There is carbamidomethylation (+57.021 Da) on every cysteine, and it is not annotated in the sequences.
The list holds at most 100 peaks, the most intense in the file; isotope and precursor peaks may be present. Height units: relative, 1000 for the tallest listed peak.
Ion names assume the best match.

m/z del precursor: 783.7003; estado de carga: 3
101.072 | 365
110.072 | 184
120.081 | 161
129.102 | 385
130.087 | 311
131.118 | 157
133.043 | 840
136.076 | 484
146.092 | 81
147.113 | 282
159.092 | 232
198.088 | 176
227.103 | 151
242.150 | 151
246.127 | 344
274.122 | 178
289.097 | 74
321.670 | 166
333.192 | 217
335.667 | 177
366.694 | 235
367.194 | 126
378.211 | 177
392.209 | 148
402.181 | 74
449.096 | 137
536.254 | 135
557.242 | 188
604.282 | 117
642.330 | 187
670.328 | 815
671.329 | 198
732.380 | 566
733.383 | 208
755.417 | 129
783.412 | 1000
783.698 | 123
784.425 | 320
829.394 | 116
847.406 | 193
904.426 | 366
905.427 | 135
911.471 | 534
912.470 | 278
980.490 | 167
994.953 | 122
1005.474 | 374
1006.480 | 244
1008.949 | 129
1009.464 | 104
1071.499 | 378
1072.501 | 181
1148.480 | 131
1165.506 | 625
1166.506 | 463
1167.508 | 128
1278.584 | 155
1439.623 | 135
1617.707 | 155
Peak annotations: 101.072 immonium Q, 129.102 y1-H2O, 130.087 y1-NH3, 133.043 immonium C(cam), 147.113 y1, 159.092 immonium W, 242.150 LQ internal, 246.127 CI-CO internal, 274.122 CI internal, 289.097 QC internal, 333.192 y2, 335.667 b6(2+), 366.694 y6(2+), 367.194 y6(2+) 13C, 392.209 b7(2+), 402.181 LQC internal, 536.254 b9(2+), 557.242 b5, 642.330 a6, 670.328 b6, 671.329 b6 13C, 732.380 y6, 733.383 y6 13C, 783.698 p(3+), 829.394 y7-H2O, 847.406 y7, 904.426 y8, 905.427 y8 13C, 911.471 b8, 912.470 b8 13C, 1005.474 y9, 1006.480 y9 13C, 1008.949 b18(2+), 1071.499 b9, 1072.501 b9 13C, 1148.480 y10-NH3, 1165.506 y10, 1166.506 y10 13C, 1167.508 y10 13C2, 1278.584 y11, 1617.707 b14
ID: DNRGNLLQCICTGN[+0.9840]GRGEWK
Reliability: 0.99
Mods: deamidation on N14
Calculated monoisotopic mass: 2348.0750 Da
Backbone bonds with an ion: 12 of 19
Protein match: Fibronectin (FN1, Q28377)
Observed mass: 2348.079 Da
Residues the ladder does not order: D1-N5, G15-E18

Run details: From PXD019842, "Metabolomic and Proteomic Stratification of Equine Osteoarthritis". The sample is from Equus caballus. Digested with trypsin. The peptides were measured on Q Exactive.